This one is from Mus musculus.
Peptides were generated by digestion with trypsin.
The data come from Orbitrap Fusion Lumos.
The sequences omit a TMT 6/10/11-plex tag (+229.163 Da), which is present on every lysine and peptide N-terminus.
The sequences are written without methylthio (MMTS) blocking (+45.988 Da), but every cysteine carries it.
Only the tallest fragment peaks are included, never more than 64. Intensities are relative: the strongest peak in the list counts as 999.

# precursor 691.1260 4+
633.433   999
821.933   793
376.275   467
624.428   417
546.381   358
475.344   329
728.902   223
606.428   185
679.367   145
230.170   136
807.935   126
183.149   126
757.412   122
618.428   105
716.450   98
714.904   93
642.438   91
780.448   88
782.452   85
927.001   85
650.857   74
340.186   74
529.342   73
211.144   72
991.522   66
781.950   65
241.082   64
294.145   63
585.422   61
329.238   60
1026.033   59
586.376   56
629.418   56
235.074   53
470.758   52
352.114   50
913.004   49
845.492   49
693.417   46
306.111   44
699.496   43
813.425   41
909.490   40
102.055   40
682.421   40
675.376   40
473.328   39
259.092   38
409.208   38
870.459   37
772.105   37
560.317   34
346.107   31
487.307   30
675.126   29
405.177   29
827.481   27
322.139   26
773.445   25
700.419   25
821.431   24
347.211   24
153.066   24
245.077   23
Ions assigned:
* 821.933 = b11++
* 376.275 = y1
* 546.381 = y3
* 475.344 = y2
* 728.902 = b9++
* 679.367 = b8++
* 230.170 = intact tag
* 183.149 = int PL-CO
* 757.412 = b10++
* 716.450 = y5-CH4SO
* 780.448 = y5
* 927.001 = b13++
* 650.857 = b7++
* 340.186 = int EPL
* 529.342 = b6++
* 211.144 = int PL
* 991.522 = b14++
* 329.238 = b1
* 1026.033 = b15-H2O++
* 586.376 = b4
* 629.418 = y4-CH4SO
* 235.074 = int SM(+15.99)
* 845.492 = y6-CH4SO
* 693.417 = y4
* 306.111 = int SM(+15.99)A
* 813.425 = b11-NH3++
* 909.490 = y6
* 102.055 = immonium E
* 675.376 = precursor-CH4SO++++ iso1
* 870.459 = b12++
* 560.317 = y8++
* 487.307 = b3
* 675.126 = precursor-CH4SO++++
* 405.177 = int SM(+15.99)AV
* 700.419 = b5
* 347.211 = y4++
Possible identities:
1) VTGVNKY(+79.97)GVGEPLESM(+15.99)AVK: 0.99
Elemental formula: C111[13C]12H205N25[15N]3O38PS
Mass error: +0.3 ppm
Share of listed intensity explained: 59%
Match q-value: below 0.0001
From protein: Titin (Ttn, A2ASS6)
Organism: Mus musculus
Residues whose order the peaks leave open: T2-G3